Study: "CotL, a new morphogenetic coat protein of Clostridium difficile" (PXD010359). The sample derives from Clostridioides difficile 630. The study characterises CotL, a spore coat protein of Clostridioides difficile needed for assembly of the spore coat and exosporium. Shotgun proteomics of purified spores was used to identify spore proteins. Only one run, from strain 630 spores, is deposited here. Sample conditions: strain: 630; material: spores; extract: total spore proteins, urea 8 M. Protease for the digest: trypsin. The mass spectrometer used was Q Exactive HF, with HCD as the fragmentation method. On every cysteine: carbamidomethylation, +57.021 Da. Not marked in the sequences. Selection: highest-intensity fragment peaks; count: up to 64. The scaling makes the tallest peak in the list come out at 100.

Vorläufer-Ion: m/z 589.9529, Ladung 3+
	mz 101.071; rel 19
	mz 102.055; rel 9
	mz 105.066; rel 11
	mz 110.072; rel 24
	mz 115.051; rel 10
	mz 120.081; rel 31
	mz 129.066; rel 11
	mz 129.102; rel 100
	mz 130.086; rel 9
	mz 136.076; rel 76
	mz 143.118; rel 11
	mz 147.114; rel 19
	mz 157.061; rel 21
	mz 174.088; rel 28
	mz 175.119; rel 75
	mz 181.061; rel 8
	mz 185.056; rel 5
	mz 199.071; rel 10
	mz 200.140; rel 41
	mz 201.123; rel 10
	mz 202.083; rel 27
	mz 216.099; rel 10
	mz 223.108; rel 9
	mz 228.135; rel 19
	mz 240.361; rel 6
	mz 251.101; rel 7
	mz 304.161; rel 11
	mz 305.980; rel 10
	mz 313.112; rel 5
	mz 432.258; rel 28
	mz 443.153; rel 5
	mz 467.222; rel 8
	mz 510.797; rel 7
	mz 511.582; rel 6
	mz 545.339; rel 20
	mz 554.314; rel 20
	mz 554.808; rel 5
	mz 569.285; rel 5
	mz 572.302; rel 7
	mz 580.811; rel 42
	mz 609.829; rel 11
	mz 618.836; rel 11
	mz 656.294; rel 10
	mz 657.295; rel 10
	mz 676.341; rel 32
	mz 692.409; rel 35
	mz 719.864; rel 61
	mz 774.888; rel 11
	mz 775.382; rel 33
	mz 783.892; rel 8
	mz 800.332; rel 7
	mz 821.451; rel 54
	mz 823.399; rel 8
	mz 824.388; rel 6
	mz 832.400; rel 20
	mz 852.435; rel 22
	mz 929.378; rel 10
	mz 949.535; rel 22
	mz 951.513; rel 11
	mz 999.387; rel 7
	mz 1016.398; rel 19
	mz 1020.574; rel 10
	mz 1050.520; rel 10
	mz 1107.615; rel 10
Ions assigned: 175.12 (y(1)+); 304.16 (y(2)+); 432.26 (y(3)+); 545.34 (y(4)+); 692.41 (y(5)+); 821.45 (y(6)+); 1020.57 (y(8)+); 510.80 (y(8)++); 1107.62 (y(9)+); 554.31 (y(9)++); 618.84 (y(10)++); 676.34 (y(11)++); 719.86 (y(12)++); 783.89 (y(13)++); 202.08 (b(2)+); 609.83 (y(10)-H2O++); 774.89 (y(13)-H2O++); 775.38 (y(13)-NH3++); 185.06 (b(2)-NH3+); 313.11 (b(3)-NH3+); 174.09 (a(2)+); 200.14 (int. AK); 216.10 (int. SQ); 101.07 (immonium Q); 102.06 (immonium E); 120.08 (immonium F)
Best hit: NSQSDESAKEFIKER (prob. 99%)
PTMs: none
Molecular formula: C73H118N22O29
Intensity explained: 50%
Protein: RNA polymerase sigma-54 factor (rpoN, Q181U0)
Location: 280-294
Species: Clostridioides difficile
Measured neutral mass: 1766.837 Da